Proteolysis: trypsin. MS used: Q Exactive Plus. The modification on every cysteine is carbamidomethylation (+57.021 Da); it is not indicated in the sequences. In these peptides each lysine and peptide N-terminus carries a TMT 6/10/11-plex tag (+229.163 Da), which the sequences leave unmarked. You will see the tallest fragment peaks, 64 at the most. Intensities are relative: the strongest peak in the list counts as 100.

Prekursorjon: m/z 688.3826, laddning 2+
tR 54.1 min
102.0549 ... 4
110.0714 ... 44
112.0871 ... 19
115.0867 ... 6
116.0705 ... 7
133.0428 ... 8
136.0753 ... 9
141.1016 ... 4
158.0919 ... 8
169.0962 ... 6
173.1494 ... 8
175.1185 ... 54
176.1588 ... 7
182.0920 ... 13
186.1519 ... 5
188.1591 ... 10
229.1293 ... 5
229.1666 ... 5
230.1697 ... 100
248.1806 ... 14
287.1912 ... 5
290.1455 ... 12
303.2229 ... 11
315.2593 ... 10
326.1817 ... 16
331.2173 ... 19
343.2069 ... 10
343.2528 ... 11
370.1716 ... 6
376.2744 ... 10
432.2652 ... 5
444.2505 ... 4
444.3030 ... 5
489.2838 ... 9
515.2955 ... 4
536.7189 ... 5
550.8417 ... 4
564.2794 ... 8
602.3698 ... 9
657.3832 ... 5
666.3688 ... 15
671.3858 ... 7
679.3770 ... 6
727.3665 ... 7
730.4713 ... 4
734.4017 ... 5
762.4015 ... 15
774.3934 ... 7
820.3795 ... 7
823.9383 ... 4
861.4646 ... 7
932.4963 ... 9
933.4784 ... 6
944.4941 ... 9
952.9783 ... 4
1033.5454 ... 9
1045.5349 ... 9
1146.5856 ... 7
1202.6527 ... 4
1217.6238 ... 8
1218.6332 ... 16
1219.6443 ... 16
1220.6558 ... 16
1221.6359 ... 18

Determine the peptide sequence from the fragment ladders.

The precursor m/z of 688.3826 at charge 2+ translates to a neutral mass of 1374.751 Da.

y series, read from the C-terminus, starting from water plus a proton (19.018):
y1 175.1185: +156.1007 = R
y3 343.2069: +168.0884 = maybe A + P; order not shown
y4 444.2505: +101.0436 = T
y5 515.2955: +71.0450 = A
y7 774.3934: +259.0979 = maybe C(+57.02) + V, or M + Q; order not shown
y9 944.4941: +170.1007 = maybe A + V, or G + L/I; order not shown
y10 1045.5349: +101.0408 = T
Delta (MH+ - last y): 330.22 = T with the terminal +229.16

b series, reading in from the N-terminus, initial value a proton (1.007):
b1 331.2173: +330.2100 = T with the terminal +229.16
b2 432.2652: +101.0479 = T
b3 489.2838: +57.0186 = G
b4 602.3698: +113.0860 = L/I
b5 762.4015: +160.0317 = C(+57.02)
b6 861.4646: +99.0631 = V
b7 932.4963: +71.0317 = A
b8 1033.5454: +101.0491 = T
Whole peptide (MH+, less water) minus the last b ion: 324.20 = unidentified residues

Partial sequence: TTGLCVAT<168.0884>R. Mass does not tell L from I, so L stands for either.

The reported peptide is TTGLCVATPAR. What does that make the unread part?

168.0884 = PA (calculated 168.090)
Whole peptide: calculated 1374.749 Da, measured 1374.751.

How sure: high
Marked peaks: 230.1697 is whole tag, 175.1185 is y1, 112.0871 is imm. R-17, 331.2173 is b1, 326.1817 is y3-17, 762.4015 is b5, 303.2229 is a1, 343.2069 is y3, 489.2838 is b3, 932.4963 is b7, 1045.5349 is y10, 602.3698 is b4, 944.4941 is y9, 1033.5454 is b8, 158.0919 is y1-17, 133.0428 is imm. C(cam), 774.3934 is y7, 861.4646 is b6, 679.3770 is precursor-18(2+), 229.1293 is y2-17, 734.4017 is a5, 432.2652 is b2, 444.2505 is y4, 515.2955 is y5